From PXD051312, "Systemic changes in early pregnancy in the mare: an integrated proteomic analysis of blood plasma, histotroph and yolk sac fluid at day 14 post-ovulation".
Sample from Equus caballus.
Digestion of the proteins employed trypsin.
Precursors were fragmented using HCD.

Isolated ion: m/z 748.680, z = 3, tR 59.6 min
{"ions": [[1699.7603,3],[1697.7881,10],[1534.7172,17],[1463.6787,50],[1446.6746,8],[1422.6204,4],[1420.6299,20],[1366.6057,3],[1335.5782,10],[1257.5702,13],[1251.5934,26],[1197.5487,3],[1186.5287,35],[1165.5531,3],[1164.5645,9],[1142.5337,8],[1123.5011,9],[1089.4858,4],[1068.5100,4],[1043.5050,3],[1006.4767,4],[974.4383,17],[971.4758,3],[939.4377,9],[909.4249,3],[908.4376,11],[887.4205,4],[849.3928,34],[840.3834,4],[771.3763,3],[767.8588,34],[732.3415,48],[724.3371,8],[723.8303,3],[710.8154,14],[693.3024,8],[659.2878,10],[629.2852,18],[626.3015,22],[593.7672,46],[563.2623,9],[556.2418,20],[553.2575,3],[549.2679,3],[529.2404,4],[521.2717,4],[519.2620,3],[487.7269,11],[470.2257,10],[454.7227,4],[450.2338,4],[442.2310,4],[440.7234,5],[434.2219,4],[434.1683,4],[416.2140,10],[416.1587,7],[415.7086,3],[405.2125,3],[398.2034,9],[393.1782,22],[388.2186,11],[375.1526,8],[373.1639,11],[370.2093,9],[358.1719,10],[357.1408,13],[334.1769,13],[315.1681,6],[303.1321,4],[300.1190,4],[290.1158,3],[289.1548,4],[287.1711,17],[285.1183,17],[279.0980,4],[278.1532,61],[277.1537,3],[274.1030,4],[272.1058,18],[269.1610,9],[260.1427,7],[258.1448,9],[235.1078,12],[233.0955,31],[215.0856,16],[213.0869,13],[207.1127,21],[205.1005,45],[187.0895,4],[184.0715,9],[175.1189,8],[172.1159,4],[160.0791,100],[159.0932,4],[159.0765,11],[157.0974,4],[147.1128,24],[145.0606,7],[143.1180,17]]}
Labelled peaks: 147.1128 is y1; 278.1532 is y2; 393.1782 is y3; 556.2418 is y4; 693.3024 is y5; 840.3834 is y6; 1164.5645 is y9; 1251.5934 is y10; 626.3015 is y10++; 1366.6057 is y11; 1463.6787 is y12; 732.3415 is y12++; 1534.7172 is y13; 767.8588 is y13++; 1697.7881 is y14; 849.3928 is y14++; 1006.4767 is y18++; 233.0955 is b2; 290.1158 is b3; 434.1683 is b5; 260.1427 is y2-H2O; 723.8303 is y12-NH3++; 215.0856 is b2-H2O; 272.1058 is b3-H2O; 416.1587 is b5-H2O; 529.2404 is b6-H2O; 205.1005 is a2; 145.0606 is int GS; 159.0765 is int TG; 207.1127 is int YA-CO; 213.0869 is int PD; 235.1078 is int YA; 258.1448 is int SGI; 277.1537 is int IY; 279.0980 is int YD; 300.1190 is int PDS; 303.1321 is int TGSG; 315.1681 is int GSGI; 334.1769 is int GIY; 405.2125 is int GIYA
Rank 1: MTGSGIYAPDSPRAFHYDMK
Probability: 99%
Elemental formula: C99H146N26O30S2
Theoretical neutral mass: 2243.0140 Da
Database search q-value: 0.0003
From protein: Pantetheinase (VNN1, F6Z129)
Stretches of unproven order: M1-T2, S4-G5, P12-A14